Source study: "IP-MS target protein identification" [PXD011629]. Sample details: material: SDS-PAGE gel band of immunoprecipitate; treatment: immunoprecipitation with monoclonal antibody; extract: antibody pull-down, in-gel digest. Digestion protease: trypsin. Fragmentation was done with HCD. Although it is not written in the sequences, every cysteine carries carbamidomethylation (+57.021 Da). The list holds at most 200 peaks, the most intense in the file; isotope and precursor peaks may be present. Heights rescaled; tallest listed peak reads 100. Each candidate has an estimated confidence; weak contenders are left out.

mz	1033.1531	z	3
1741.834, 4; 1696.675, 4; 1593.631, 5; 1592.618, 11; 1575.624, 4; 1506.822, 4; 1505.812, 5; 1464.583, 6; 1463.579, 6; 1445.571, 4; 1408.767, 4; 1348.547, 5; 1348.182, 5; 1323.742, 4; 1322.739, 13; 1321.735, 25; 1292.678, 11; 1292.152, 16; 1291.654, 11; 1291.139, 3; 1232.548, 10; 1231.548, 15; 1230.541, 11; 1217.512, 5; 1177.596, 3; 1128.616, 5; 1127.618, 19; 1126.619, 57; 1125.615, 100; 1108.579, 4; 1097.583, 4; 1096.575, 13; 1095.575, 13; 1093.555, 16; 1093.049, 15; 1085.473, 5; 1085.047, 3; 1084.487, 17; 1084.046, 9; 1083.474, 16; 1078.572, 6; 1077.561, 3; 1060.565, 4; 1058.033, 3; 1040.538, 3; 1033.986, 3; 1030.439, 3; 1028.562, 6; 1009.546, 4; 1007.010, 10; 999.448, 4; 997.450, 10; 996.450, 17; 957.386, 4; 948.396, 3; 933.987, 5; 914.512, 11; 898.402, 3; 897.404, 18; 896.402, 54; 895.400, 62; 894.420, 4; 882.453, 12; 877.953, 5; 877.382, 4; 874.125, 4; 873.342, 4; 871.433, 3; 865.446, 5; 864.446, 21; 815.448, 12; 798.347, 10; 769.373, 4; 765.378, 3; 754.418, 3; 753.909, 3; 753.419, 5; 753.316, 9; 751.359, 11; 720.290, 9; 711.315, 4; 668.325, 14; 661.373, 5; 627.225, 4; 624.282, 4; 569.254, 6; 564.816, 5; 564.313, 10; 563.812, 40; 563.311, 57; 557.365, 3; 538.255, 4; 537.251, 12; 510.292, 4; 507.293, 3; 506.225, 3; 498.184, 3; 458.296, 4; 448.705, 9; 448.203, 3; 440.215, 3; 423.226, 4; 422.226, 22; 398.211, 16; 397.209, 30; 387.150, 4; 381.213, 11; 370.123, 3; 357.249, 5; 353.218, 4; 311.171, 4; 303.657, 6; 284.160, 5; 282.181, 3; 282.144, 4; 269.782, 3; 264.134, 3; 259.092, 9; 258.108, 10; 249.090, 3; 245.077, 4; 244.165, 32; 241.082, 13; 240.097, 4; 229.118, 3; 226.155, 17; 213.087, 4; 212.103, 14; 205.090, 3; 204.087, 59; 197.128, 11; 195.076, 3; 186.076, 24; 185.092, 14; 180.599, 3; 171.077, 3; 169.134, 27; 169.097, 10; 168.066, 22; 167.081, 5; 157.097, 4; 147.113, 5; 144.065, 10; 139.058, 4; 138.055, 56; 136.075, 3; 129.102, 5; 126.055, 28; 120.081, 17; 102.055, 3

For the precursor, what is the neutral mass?
A neutral mass of 3096.437 Da follows from (m/z − 1.00728) × 3.

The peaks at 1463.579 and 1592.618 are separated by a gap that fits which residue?
They sit 129.039 apart, and that matches glutamate (E) (residue mass 129.043).

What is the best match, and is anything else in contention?
* EEEQEDLTKDMDEPSPVPNVEEVTLPK (confidence 99%)

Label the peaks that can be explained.
1125.62  y10
1126.62  y10 M+1
563.31  y10++
563.81  y10++ M+1
244.17  y2
1321.74  y12
1127.62  y10 M+2
226.16  y2-H2O
1084.49  b9-H2O
1083.47  b19-H2O++
668.33  int PNVEEV
1322.74  y12 M+1
241.08  b2-H2O
815.45  y7
1592.62  b13
381.21  int PSPV
914.51  y8
564.31  y10++ M+2
259.09  b2
1464.58  b12 M+1
569.25  int PNVEE
1028.56  y9
1463.58  b12
1505.81  y14
1085.47  b9-NH3
1217.51  b10
1593.63  b13 M+1
284.16  int SPV
564.82  y10++ M+3
129.10  y1-H2O
1128.62  y10 M+3
1348.55  b11
357.25  y3
753.42  y14++
661.37  y12++
147.11  y1
627.23  b5-H2O
1108.58  y10-NH3
458.30  y4
1445.57  b12-H2O
311.17  int VPN
282.14  int PSP
1323.74  y12 M+2
387.15  int EEQ
1408.77  y13
873.34  b7
1506.82  y14 M+1
557.37  y5
370.12  b3-H2O
440.22  int PNVE
498.18  b4-H2O
102.06  a1
507.29  int PVPNV
264.13  int PSP-H2O

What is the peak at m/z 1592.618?
Peak at m/z 1592.618, assigned b13: the first 13 residues (EEEQEDLTKDMDE), charge 1+.